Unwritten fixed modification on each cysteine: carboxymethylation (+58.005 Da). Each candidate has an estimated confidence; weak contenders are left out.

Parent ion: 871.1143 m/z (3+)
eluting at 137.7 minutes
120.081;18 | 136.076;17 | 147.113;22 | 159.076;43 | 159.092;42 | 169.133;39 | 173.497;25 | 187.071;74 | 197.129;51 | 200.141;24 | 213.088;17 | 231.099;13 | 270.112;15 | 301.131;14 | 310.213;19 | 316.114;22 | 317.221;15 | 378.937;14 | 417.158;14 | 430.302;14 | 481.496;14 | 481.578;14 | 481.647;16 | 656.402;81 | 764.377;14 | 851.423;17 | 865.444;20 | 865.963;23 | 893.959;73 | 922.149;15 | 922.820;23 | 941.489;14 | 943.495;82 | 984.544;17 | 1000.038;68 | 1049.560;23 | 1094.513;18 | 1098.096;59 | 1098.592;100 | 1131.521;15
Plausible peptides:
1. GEETPVIVGSALCALEGRDPELGLK (prob. 99%)
Mods: only the fixed ones; Precursor error: -0.0 ppm; Share of listed intensity explained: 71%; Backbone bonds with an ion: 13 of 24; Protein match: Elongation factor Tu, mitochondrial (TUFM, P49411); Residues: 213-237; Taxon: Homo sapiens; Observed mass: 2610.321 Da; Order taken from the database: G1-E2, S10-E16, G17-D19, P20-E21, G23-L24
Peak identities: [(147.113, "y1"), (159.076, "a2"), (169.133, "PV-CO internal"), (187.071, "b2"), (197.129, "PV internal"), (213.088, "DP internal"), (231.099, "ET internal"), (310.213, "PVI internal"), (316.114, "b3"), (317.221, "y3"), (417.158, "b4"), (430.302, "y4"), (656.402, "y6"), (865.444, "y16++"), (893.959, "y17++"), (943.495, "y18++"), (984.544, "y9"), (1000.038, "y19++"), (1049.560, "y20++"), (1098.096, "y21++"), (1098.592, "y21++ 13C")]

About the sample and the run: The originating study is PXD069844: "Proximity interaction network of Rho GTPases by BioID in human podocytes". Source organism: Homo sapiens. Sample details: material: immortalized podocytes, streptavidin pulldown. Digestion of the proteins employed trypsin. Instrument: Orbitrap Fusion.